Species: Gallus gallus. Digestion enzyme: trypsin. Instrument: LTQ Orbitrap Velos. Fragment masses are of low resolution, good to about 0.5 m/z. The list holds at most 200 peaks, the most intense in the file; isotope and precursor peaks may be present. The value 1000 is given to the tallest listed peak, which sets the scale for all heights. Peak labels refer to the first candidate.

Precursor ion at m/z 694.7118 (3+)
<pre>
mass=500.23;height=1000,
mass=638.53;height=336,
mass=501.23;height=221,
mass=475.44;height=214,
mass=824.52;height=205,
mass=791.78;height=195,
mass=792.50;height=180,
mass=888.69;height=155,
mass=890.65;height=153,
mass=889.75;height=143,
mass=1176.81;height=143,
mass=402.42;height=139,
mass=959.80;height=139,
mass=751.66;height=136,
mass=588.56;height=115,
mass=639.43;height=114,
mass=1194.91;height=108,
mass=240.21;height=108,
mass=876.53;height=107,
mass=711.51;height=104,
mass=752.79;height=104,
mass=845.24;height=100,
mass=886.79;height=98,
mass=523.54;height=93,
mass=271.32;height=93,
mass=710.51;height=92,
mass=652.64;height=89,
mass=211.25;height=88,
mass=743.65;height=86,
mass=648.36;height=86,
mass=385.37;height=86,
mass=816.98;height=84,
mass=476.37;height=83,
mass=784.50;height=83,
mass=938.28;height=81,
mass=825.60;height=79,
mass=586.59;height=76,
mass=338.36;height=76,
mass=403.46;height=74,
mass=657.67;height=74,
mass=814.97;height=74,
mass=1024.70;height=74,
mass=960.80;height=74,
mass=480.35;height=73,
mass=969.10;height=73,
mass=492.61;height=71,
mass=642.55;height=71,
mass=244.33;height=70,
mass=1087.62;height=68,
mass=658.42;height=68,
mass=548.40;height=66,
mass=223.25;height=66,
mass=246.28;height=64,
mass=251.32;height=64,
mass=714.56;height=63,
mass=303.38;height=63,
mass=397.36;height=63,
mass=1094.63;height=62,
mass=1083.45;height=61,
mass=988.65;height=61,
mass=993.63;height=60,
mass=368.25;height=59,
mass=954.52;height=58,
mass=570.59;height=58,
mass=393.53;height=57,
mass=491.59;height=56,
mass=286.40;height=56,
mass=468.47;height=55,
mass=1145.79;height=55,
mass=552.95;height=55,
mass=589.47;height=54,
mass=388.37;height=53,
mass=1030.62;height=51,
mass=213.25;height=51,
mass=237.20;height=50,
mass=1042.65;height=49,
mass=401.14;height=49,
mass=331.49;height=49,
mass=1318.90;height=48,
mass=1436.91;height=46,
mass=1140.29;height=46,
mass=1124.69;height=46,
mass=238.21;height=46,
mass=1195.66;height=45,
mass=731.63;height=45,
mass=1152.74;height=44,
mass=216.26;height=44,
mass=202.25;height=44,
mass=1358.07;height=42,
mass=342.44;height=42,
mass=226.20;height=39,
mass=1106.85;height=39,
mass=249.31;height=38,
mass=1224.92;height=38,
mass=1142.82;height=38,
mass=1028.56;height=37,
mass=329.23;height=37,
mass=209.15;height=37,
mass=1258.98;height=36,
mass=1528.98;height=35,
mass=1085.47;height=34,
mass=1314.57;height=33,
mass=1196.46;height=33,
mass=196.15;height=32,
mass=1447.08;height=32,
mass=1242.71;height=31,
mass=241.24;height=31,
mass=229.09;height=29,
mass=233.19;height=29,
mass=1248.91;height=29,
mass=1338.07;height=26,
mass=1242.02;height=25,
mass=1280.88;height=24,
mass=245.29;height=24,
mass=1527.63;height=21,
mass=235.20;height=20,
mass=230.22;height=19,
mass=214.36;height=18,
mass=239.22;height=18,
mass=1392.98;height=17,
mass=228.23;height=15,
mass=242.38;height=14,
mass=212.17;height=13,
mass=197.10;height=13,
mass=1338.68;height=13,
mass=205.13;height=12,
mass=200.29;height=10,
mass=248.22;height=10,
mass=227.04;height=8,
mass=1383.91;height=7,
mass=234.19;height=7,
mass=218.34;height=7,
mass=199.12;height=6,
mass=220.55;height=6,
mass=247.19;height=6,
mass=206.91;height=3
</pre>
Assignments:
  246.28 y2 +VK
  303.38 y3 +G
  402.42 y4 +V
  638.53 y6 +HV
  751.66 y7 +I
  888.69 y8 +H
  1258.98 y12
  743.65 y14++ +IN
  385.37 b3 +RVE
  500.23 b4 +D
  710.51 b6 +PI
  824.52 b7 +N
  791.78 b14++
  890.65 b16++ +VV
  959.80 y9 or b18-H2O++
  501.23 b4 isotope
  639.43 y6 isotope
  825.60 b7 isotope
Candidate: RVEDPINNGQAHIHVVGVK
Confidence in the match: very high, 99%
Chemical formula: C90H148N30O27
Precursor mass error: +0.3 ppm
Explained intensity: 34%
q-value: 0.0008
From protein: AT-rich interaction domain 2 (ARID2, A0A8V0YTV6)
Protein positions: 636-654
Organism: Gallus gallus
Observed mass: 2081.114 Da
Order taken from the database: R1-E3, N8-A11, V18-K19